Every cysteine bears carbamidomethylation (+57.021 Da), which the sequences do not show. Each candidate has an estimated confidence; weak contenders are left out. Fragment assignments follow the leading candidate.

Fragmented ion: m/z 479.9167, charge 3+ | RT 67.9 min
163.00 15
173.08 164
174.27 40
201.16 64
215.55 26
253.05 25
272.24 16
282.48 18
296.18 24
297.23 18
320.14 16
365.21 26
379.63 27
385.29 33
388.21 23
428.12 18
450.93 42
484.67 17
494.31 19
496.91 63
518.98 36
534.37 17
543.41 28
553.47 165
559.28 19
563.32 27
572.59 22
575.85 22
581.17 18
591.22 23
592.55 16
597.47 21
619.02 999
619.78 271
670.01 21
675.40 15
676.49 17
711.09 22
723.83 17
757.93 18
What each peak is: none
ID: no confident match
Measured neutral mass: 1436.728 Da

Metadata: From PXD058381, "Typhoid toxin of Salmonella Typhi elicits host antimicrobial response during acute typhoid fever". The sample was sourced from Homo sapiens. Sample conditions: material: blood plasma, immunodepleted of 14 abundant proteins. The protein sample was treated with trypsin for digestion. The measurements used LTQ Orbitrap Elite as the mass spectrometer and CID for fragmentation. The fragment scans are low resolution (about ±0.5 m/z).